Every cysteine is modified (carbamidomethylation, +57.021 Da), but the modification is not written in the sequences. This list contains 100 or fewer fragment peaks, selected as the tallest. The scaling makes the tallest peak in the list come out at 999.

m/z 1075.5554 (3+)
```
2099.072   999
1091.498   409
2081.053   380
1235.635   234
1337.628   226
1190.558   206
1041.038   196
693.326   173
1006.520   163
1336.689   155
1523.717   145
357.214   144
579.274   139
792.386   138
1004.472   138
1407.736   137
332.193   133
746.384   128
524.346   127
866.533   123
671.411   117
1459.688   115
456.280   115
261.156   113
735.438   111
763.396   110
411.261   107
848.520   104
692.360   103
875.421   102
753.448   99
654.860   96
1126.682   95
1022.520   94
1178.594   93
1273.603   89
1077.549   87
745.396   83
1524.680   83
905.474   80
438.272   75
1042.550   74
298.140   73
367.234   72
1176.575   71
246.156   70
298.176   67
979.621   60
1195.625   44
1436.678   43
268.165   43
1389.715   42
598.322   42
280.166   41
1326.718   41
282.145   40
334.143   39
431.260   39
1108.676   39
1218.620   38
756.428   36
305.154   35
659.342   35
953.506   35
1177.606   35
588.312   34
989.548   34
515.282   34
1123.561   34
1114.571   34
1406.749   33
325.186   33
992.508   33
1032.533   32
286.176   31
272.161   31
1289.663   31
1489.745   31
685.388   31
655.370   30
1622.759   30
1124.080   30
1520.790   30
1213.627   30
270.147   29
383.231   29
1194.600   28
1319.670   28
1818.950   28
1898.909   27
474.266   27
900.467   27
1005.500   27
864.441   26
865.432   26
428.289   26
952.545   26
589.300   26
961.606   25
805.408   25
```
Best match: VITSGGVAAGLDATLYLVSVM(ox)VSEESANEVAR
Posterior probability: 0.90
PTMs: oxidation on M21
Elemental formula: C138H230N36O50S
Monoisotopic mass: 3223.6282 Da
Matched intensity: 23%
Cleavages seen: 17 of 31
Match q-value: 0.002
Protein match: DJ-1/PfpI domain-containing protein (SMACR_00892, A0A8S8ZPG9)
Residues: 242-273
Order not shown by the fragments: V1-G6, V7-A8, G10-T14, Y16-L17, V20-M21, E29-V30, A31-R32
Peaks accounted for:
246.156 y2
268.165 int(ATL-H2O)
286.176 int(ATL)
334.143 int(SVM(ox))
383.231 b4-H2O
474.266 y4
515.282 b6
588.312 y5
659.342 y6
685.388 b8
746.384 y7
756.428 b9
875.421 y8
1004.472 y9
1006.520 y18^2+
1091.498 y10
1190.558 y11
1195.625 b14-H2O
1213.627 b14
1273.603 y12-CH4SO
1326.718 b15
1436.678 y13
1523.717 y14
1622.759 y15
1898.909 y17

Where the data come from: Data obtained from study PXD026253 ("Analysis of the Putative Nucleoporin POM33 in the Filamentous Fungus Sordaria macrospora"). Sample from Sordaria macrospora. Mycelium grown 3 d in liquid BMM; anti-TagRFP-T immunoprecipitation on Protein G Dynabeads; SDS-PAGE, lanes cut into 4 pieces, tryptic in-gel digestion, C18 StageTips; nanoLC C18 94 min gradient, Q Exactive HF, top10 HCD DDA; MaxQuant LFQ. Conditions of this sample: material: mycelium; medium: biomalt maize medium (BMM), liquid; time: 3 days growth; extract: anti-TagRFP-T pulldown, in-gel tryptic digest. The enzyme used for digestion was trypsin. Run on Q Exactive HF. Charge deconvolution was applied to those fragments whose charge was readable.